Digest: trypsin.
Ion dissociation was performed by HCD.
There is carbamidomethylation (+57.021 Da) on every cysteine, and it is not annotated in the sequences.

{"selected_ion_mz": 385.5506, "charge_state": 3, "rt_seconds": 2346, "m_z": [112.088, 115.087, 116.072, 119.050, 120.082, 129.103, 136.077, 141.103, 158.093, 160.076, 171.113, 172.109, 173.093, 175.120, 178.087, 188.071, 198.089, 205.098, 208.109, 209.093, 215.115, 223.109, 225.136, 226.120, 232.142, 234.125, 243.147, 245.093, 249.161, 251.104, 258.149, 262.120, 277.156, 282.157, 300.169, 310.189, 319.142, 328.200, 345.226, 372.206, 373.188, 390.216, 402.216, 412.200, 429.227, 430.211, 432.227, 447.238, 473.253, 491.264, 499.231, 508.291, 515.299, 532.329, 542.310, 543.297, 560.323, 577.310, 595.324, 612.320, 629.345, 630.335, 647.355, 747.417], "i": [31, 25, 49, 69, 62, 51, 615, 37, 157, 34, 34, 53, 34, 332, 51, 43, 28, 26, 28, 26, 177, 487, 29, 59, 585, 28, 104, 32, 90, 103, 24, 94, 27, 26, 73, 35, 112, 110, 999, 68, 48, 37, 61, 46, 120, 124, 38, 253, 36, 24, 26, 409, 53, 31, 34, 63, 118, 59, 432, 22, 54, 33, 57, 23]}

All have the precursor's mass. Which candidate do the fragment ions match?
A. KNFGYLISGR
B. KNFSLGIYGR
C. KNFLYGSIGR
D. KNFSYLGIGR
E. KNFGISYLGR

Answer: E, KNFGISYLGR.

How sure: confident
Annotated peaks: 112.09 [imm. R-NH3]; 120.08 [imm. F]; 136.08 [imm. Y]; 158.09 [y_1-NH3]; 171.11 [internal GI]; 175.12 [y_1]; 205.10 [internal FG]; 215.12 [y_2-NH3]; 223.11 [internal SY-CO]; 225.14 [b_2-H2O]; 226.12 [b_2-NH3]; 232.14 [y_2]; 234.13 [internal NF-CO]; 243.15 [b_2]; 249.16 [internal YL-CO]; 251.10 [internal SY]; 258.15 [internal GIS]; 262.12 [internal NF]; 277.16 [internal YL]; 319.14 [internal NFG]; 328.20 [y_3-NH3]; 345.23 [y_3]; 372.21 [b_3-H2O]; 373.19 [b_3-NH3]; 390.22 [b_3]; 429.23 [b_4-H2O]; 430.21 [b_4-NH3]; 432.23 [internal NFGI]; 447.24 [b_4]; 491.26 [y_4-NH3]; 508.29 [y_4]; 532.33 [a_5]; 542.31 [b_5-H2O]; 543.30 [b_5-NH3]; 560.32 [b_5]; 577.31 [y_5-H2O]; 595.32 [y_5]; 629.35 [b_6-H2O]; 647.36 [b_6]; 747.42 [y_7-H2O]